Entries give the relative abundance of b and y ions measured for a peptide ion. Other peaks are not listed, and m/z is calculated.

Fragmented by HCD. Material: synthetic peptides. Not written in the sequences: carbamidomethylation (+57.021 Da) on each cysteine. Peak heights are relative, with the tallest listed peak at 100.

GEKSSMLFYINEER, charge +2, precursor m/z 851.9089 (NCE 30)
175.119(20%) y1
187.071(6%) b2
304.162(25%) y2
315.166(13%) b3
402.198(30%) b4
433.204(7%) y3
489.230(12%) b5
547.247(32%) y4
620.271(21%) b6
660.331(33%) y5
733.355(23%) b7
758.877(48%) y12(2+)
823.394(75%) y6
880.423(13%) b8
970.463(100%) y7
1043.487(6%) b9
1083.547(67%) y8
1156.571(4%) b10
1214.587(30%) y9
1301.620(50%) y10
1388.651(67%) y11
1516.746(2%) y12

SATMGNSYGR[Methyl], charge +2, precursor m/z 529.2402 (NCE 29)
159.076(15%) b2
189.135(3%) y1
246.156(6%) y2
260.124(25%) b3
391.165(2%) b4
399.682(7%) y7(2+)
409.219(6%) y3
450.206(6%) y8(2+)
496.251(13%) y4
610.294(18%) y5
667.316(100%) y6
798.356(44%) y7
899.404(23%) y8

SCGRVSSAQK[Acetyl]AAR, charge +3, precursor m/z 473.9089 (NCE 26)
175.119(5%) y1
231.100(1%) b4(2+)
244.153(6%) y4(2+)
246.156(10%) y2
248.070(12%) b2
280.634(2%) b5(2+)
308.182(9%) y5(2+)
317.193(34%) y3
324.150(4%) b6(2+)
343.701(6%) y6(2+)
367.666(4%) b7(2+)
387.217(1%) y7(2+)
403.185(5%) b8(2+)
461.193(2%) b4
467.214(4%) b9(2+)
487.299(47%) y4
552.267(10%) b10(2+)
558.318(2%) y10(2+)
560.261(4%) b5
586.828(100%) y11(2+)
615.357(30%) y5
647.293(7%) b6
666.844(17%) y12(2+)
686.394(8%) y6
734.325(11%) b7
773.426(4%) y7
805.362(18%) b8
860.458(2%) y8
933.421(6%) b9